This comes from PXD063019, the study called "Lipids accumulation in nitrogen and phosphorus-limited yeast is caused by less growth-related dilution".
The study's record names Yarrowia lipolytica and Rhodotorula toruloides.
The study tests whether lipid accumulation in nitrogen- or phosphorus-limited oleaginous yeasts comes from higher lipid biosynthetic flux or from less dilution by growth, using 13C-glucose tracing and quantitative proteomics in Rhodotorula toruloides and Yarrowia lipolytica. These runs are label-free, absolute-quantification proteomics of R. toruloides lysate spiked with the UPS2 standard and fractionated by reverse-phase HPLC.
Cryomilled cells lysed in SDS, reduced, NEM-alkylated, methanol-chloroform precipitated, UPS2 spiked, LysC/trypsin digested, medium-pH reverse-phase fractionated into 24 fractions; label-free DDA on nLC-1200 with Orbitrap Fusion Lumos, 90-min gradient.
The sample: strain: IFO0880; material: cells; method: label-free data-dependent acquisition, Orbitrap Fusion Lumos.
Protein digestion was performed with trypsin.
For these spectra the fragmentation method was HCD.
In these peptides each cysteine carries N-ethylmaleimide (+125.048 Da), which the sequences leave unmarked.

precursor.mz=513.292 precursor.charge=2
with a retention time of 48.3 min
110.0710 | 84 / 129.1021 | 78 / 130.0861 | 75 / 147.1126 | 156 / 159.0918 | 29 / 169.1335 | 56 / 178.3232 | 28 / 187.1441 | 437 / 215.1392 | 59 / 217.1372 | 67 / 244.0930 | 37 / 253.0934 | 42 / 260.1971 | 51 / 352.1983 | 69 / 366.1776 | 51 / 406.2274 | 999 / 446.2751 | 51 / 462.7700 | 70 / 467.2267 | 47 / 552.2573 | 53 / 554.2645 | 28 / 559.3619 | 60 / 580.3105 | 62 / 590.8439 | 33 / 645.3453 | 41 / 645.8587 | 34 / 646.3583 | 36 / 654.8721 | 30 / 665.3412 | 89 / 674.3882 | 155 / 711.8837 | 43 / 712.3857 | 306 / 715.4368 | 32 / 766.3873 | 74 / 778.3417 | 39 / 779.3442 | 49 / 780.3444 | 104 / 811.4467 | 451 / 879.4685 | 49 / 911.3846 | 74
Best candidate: TIHDIWLK
Probability: 0.99
Modified residues: none | Molecular formula: C49H76N12O12 | Calculated monoisotopic mass: 1024.5706 Da | Backbone bonds with an ion: 7 of 7 | Measured neutral mass: 1024.569 Da | Order taken from the database: none
Peak assignments:
110.0710 | 84 [Imm-H] / 129.1021 | 78 [y1-H2O] / 130.0861 | 75 [y1-NH3] / 147.1126 | 156 [y1] / 159.0918 | 29 [Imm-W] / 169.1335 | 56 [unassigned] / 178.3232 | 28 [unassigned] / 187.1441 | 437 [a2] / 215.1392 | 59 [b2] / 217.1372 | 67 [unassigned] / 244.0930 | 37 [unassigned] / 253.0934 | 42 [int(HD)] / 260.1971 | 51 [y2] / 352.1983 | 69 [b3] / 366.1776 | 51 [int(IHD)] / 406.2274 | 999 [y6^2+] / 446.2751 | 51 [y3] / 462.7700 | 70 [y7^2+] / 467.2267 | 47 [b4] / 552.2573 | 53 [int(HDIW)] / 554.2645 | 28 [unassigned] / 559.3619 | 60 [y4] / 580.3105 | 62 [b5] / 590.8439 | 33 [unassigned] / 645.3453 | 41 [unassigned] / 645.8587 | 34 [unassigned] / 646.3583 | 36 [unassigned] / 654.8721 | 30 [unassigned] / 665.3412 | 89 [unassigned] / 674.3882 | 155 [y5] / 711.8837 | 43 [unassigned] / 712.3857 | 306 [unassigned] / 715.4368 | 32 [unassigned] / 766.3873 | 74 [b6] / 778.3417 | 39 [unassigned] / 779.3442 | 49 [unassigned] / 780.3444 | 104 [unassigned] / 811.4467 | 451 [y6] / 879.4685 | 49 [b7] / 911.3846 | 74 [unassigned]